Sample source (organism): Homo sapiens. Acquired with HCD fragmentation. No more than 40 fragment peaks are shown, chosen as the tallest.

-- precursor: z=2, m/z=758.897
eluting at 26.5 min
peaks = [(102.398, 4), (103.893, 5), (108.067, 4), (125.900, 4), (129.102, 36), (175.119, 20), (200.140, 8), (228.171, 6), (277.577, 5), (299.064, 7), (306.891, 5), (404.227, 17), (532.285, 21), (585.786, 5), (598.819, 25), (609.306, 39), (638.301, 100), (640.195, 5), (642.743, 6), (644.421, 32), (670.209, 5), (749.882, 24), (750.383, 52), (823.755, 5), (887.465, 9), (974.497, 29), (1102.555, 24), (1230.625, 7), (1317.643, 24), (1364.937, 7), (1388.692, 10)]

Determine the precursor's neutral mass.
Applying (m/z − 1.00728) × 2 yields 1515.779 Da.

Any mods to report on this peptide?
Modifications to report: none.

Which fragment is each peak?
  175.119 y1+
  200.140 b2+
  404.227 y3+
  532.285 y4+
  749.882 p-H2O++
  750.383 p-NH3++
  887.465 y7+
  974.497 y8+
  1102.555 y9+
  1230.625 y10+
  1317.643 y11+
  1388.692 y12+

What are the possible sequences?
KASQQSNQIQTQR (0.99)

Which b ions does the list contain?
b2.